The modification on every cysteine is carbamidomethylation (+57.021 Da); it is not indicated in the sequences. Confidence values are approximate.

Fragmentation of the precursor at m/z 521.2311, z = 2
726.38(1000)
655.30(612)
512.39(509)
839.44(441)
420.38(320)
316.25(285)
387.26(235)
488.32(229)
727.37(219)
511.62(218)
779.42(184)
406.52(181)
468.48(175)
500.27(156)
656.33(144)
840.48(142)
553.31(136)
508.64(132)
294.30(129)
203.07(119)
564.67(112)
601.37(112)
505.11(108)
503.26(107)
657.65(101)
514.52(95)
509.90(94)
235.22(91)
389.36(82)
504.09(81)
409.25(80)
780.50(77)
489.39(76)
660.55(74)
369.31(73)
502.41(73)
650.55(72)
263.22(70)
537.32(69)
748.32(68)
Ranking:
1) SDIAMDDFK (high)
Modifications: none
Molecular formula: C44H68N10O17S
Monoisotopic mass: 1040.4485 Da
Mass error: -0.8 ppm
Explained intensity: 62%
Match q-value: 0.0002
Taxon: Magallana gigas
Neutral mass: 1040.448 Da
Order taken from the database: S1-D2, M5-D6, F8-K9
Peak labels:
  294.30 y2
  409.25 y3
  655.30 y5
  726.38 y6
  839.44 y7
  420.38 y7^2+
  203.07 b2
  316.25 b3
  387.26 b4
  748.32 b7
  369.31 b4-18
  500.27 b5-18
  512.39 precursor-18^2+
  656.33 y5 isotope
  727.37 y6 isotope
  840.48 y7 isotope

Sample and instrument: Sample species: Magallana gigas. The sample: material: gill mitochondria; extract: phosphoprotein-enriched mitochondrial proteins. Enzymatic digestion was performed using trypsin. Fragment masses are of low resolution, good to about 0.5 m/z.